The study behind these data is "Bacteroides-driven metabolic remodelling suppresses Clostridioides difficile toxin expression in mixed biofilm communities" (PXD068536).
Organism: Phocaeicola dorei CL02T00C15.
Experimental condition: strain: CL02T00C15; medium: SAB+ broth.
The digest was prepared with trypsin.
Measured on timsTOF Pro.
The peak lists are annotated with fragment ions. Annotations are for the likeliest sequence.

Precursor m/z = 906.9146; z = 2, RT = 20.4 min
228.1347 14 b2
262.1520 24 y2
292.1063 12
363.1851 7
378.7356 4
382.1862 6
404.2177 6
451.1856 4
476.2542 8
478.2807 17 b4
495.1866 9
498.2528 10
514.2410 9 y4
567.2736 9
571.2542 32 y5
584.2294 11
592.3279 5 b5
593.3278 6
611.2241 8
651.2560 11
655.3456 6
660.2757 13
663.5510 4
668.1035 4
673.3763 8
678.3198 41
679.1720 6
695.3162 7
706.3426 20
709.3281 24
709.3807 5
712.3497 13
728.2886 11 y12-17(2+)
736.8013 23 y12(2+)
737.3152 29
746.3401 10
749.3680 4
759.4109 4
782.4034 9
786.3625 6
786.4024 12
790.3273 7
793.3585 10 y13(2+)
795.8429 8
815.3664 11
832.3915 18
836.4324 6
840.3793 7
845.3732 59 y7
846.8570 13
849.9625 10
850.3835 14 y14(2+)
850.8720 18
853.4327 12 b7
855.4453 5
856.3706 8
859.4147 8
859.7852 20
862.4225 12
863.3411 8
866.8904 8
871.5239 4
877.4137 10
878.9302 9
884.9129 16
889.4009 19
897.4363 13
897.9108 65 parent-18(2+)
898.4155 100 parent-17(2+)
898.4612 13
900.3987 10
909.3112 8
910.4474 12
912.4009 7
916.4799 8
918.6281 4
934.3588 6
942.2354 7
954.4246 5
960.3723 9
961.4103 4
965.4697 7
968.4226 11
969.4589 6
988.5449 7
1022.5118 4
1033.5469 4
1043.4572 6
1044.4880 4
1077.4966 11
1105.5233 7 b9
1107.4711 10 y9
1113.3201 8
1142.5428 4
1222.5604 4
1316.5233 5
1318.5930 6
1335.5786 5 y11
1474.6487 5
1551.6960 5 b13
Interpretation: INIHNNFDHHGHDSR 99%
Chemical formula: C76H109N29O24
Mass error: -3.0 ppm
Intensity explained: 35%
Cleavages seen: 12 of 14
Stretches of unproven order: H12-D13, S14-R15